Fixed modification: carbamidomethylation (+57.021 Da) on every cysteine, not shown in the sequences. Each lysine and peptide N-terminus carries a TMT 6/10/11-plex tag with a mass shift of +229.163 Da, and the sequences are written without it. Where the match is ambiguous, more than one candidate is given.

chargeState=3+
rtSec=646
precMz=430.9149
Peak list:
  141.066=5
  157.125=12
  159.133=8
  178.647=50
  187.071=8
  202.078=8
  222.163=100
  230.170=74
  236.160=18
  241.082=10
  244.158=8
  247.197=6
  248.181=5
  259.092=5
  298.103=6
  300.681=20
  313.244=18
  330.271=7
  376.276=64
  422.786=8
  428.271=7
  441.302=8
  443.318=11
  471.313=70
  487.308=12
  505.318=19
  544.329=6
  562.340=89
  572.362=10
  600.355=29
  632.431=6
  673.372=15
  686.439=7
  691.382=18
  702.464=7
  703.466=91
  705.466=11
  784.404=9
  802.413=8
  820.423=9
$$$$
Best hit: QLEEGEK
P(correct): 0.40
Close rivals: QLEEEGK, probability 0.35
Observed mass: 1289.723 Da
What each peak is, assuming the first:
- EG internal, 187.07
- cleaved tag, 230.17
- EE-H2O internal, 241.08
- y2-H2O^2+, 244.16
- EE internal, 259.09
- y1, 376.28
- a2, 443.32
- b2, 471.31
- y2-H2O, 487.31
- y2, 505.32
- y3-H2O, 544.33
- y3, 562.34
- a3, 572.36
- b3, 600.36
- y4-H2O, 673.37
- y4, 691.38
- y5-H2O, 802.41
- y5, 820.42

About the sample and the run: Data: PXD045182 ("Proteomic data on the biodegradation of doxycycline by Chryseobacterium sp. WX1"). Organism(s): Chryseobacterium sp. P567. The sample: strain: WX1; material: cells; time: 24 h; medium: doxycycline degradation medium. Proteolysis was carried out with trypsin. Spectra were recorded on Orbitrap Exploris 480 using HCD fragmentation.